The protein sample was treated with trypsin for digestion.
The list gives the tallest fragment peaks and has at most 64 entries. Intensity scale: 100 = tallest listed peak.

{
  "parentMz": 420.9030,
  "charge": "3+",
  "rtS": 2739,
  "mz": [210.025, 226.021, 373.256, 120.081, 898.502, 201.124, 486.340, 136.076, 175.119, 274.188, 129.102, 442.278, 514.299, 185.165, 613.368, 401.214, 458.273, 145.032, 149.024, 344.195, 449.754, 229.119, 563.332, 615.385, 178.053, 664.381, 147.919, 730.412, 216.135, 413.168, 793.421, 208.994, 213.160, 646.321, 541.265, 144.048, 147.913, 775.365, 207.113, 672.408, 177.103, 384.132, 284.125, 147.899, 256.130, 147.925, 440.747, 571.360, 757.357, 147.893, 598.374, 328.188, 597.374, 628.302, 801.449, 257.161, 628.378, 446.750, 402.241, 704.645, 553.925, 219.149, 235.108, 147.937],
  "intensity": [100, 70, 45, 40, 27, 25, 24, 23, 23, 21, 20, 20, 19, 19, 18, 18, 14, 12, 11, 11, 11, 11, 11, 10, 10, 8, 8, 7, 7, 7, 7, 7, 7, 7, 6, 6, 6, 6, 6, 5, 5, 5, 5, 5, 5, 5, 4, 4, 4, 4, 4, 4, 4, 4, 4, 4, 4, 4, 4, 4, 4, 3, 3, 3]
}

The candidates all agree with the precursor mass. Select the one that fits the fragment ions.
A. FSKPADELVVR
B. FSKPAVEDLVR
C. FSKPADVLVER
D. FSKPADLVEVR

Choose A, FSKPADELVVR. A count of matched b and y ions gives 12 for A, 7 for B, 8 for C and 9 for D.

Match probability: 0.99
Fragment matches:
| m/z | ion |
|---|---|
| 120.081 | Imm-F |
| 175.119 | y1 |
| 207.113 | a2 |
| 235.108 | b2 |
| 257.161 | y2-17 |
| 274.188 | y2 |
| 284.125 | int PAD |
| 373.256 | y3 |
| 413.168 | int PADE |
| 440.747 | y8-18^2 |
| 449.754 | y8^2 |
| 486.340 | y4 |
| 597.374 | y5-18 |
| 615.385 | y5 |
| 646.321 | b6 |
| 730.412 | y6 |
| 757.357 | b7-18 |
| 775.365 | b7 |
| 801.449 | y7 |
| 898.502 | y8 |